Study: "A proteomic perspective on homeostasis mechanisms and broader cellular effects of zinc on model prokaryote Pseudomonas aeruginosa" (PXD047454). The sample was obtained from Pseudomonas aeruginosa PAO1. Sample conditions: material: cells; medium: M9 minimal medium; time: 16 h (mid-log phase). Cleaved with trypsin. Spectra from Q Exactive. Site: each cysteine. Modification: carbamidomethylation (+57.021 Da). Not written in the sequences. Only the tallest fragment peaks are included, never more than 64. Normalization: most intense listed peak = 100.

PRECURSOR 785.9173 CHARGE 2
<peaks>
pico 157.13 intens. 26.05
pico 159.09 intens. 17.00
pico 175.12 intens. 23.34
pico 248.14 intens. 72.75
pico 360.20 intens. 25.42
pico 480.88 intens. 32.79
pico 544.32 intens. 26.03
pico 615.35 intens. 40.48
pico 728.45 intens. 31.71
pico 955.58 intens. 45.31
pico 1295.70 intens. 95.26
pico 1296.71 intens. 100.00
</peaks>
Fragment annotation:
175.12 y1
360.20 y3
544.32 y5
615.35 y6
728.45 y7
955.58 y9
1295.70 y12
248.14 a2
1296.71 y12+i
Candidate: QFPQDNLLAAIQGR
Estimated confidence: firm, 99%
Alternatives: -
Modified residues: none; Chemical formula: C69H111N21O21; Precursor error: -4.0 ppm; Share of listed intensity explained: 86%; Bonds covered: 7 of 13; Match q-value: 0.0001; Residues whose order the peaks leave open: Q1-F2, P3-D5, N6-L7, A10-I11, Q12-G13